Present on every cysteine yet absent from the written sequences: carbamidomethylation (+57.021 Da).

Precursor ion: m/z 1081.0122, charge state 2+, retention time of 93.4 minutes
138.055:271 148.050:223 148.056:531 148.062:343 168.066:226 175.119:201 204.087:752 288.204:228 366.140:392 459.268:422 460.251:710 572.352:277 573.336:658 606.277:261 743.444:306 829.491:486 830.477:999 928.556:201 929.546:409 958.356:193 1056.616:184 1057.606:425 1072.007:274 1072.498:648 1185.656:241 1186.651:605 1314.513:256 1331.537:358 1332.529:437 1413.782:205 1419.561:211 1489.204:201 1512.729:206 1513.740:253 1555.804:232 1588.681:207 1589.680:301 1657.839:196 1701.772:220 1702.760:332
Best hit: ENEMDENLEQVSGIIGN[+0.9840]LR
Reliability: probable, 95%
PTMs: deamidation on N17
Elemental formula: C88H145N25O36S
Calculated mass: 2160.0005 Da
Error: +4.3 ppm
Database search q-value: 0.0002
Measured neutral mass: 2160.010 Da
Peak identities:
138.055 271 n/a
148.050 223 n/a
148.056 531 n/a
148.062 343 n/a
168.066 226 n/a
175.119 201 y1
204.087 752 n/a
288.204 228 y2
366.140 392 n/a
459.268 422 n/a
460.251 710 y4
572.352 277 n/a
573.336 658 y5
606.277 261 n/a
743.444 306 y7
829.491 486 n/a
830.477 999 y8
928.556 201 n/a
929.546 409 y9
958.356 193 b8-NH3
1056.616 184 n/a
1057.606 425 y10
1072.007 274 precursor-H2O++
1072.498 648 precursor-NH3++
1185.656 241 n/a
1186.651 605 y11
1314.513 256 b11-NH3
1331.537 358 b11
1332.529 437 b11 M+1
1413.782 205 y13
1419.561 211 n/a
1489.204 201 n/a
1512.729 206 n/a
1513.740 253 n/a
1555.804 232 n/a
1588.681 207 b14
1589.680 301 b14 M+1
1657.839 196 y15
1701.772 220 b15
1702.760 332 n/a

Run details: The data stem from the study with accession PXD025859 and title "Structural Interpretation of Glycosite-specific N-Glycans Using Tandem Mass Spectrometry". The sample: organism: Mus musculus; material: brain; treatment: sialidase. For digestion, trypsin was used. Fragmentation was carried out by HCD, with Orbitrap Fusion Lumos as the instrument.